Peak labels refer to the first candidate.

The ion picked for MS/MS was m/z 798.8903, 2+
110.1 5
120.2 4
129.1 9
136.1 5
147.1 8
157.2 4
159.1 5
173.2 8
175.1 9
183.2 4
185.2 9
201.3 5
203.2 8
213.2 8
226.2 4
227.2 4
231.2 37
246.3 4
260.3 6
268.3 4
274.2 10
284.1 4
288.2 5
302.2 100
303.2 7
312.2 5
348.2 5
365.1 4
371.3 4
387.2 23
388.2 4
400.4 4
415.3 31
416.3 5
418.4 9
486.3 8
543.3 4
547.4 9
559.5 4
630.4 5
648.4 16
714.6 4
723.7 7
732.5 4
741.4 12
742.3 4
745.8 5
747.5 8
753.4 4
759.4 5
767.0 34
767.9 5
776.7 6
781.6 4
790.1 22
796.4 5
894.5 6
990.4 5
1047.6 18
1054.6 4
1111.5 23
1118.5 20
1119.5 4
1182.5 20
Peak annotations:
  147.1 y1 +K
  260.3 y2 +I
  418.4 y4 +GT
  547.4 y5 +E
  648.4 y6 +T
  747.5 y7 +V
  894.5 y8 +M(ox)
  1054.6 y9 +C(cam)
  1111.5 y10 +G
  1182.5 y11 +A
  231.2 b2 +(+26)-FG
  302.2 b3 +A
  415.3 b4 +I
  486.3 b5 +A
  543.3 b6 +G
  129.1 y1-H2O
  630.4 y6-H2O
  213.2 b2-H2O
  284.1 b3-H2O
  203.2 a2
  274.2 a3
  387.2 a4
  790.1 precursor-H2O++
  120.2 imm F
  416.3 b4 13C
Matches:
1) (+26)-FGAIAGC(cam)M(ox)VTEGTIK: good
Mods: an acetaldehyde adduct on the N-terminus, carbamidomethylation on C7 and oxidation on M8
Calculated mass: 1595.7688 Da
Cleavages seen: 12 of 14
Observed mass: 1595.766 Da

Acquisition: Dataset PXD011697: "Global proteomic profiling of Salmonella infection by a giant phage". Recorded for this sample: organism: Salmonella enterica serovar Typhimurium; material: cells; medium: M9CA medium with glucose. Peptides were produced with trypsin as the protease. Instrument used: Orbitrap Fusion Lumos. The fragment scans are low resolution (about ±0.5 m/z).